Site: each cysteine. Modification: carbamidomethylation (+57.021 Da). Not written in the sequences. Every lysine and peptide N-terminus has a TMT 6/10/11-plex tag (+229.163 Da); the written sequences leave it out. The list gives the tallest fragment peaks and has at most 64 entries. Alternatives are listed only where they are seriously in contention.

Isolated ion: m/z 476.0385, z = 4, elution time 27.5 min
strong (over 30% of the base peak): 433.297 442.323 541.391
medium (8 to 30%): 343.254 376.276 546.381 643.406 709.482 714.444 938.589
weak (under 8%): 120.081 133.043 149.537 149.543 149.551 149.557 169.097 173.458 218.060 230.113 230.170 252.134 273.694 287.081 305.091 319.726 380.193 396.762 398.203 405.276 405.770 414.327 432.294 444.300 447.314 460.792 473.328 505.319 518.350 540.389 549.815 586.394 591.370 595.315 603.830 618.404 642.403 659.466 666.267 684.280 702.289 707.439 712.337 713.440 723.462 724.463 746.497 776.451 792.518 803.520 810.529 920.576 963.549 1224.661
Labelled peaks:
  376.28 y1 +K
  433.30 y2 +G
  546.38 y3 +I
  273.69 y3++
  659.47 y4 +L
  746.50 y5 +S
  803.52 y6 +G
  963.55 y7 +C
  343.25 b1 +L
  442.32 b2 +V
  541.39 b3 +V
  709.48 b5 +PA
  810.53 b6 +T
  938.59 b7 +Q
  792.52 b6-H2O
  920.58 b7-H2O
  1224.66 b10-H2O
  414.33 a2
  169.10 int PA
  218.06 int CG
  230.11 int TQ
  287.08 int CGS-H2O
  305.09 int CGS
  398.20 int PATQ
  133.04 imm C(cam)
  230.17 tag ion
Sequence: LVVPATQCGSLIGK
Confidence in the match: 0.99
Chemical formula: C79[13C]8H151N19[15N]2O23S | Theoretical neutral mass: 1900.1221 Da | Precursor mass error: +1.4 ppm | Explained intensity: 70% | Backbone bonds with an ion: 12 of 13 | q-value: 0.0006 | Protein's organism: Homo sapiens | Observed mass: 1900.125 Da | Order not fixed by the main ion series: P4-A5

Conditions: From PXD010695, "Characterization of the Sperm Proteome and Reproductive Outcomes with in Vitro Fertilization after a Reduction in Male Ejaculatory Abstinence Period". The sample was sourced from Homo sapiens. Sample conditions: material: sperm from semen; clinical group: normal. The proteins had been digested by trypsin. Fragmentation: HCD; instrument: Orbitrap Fusion.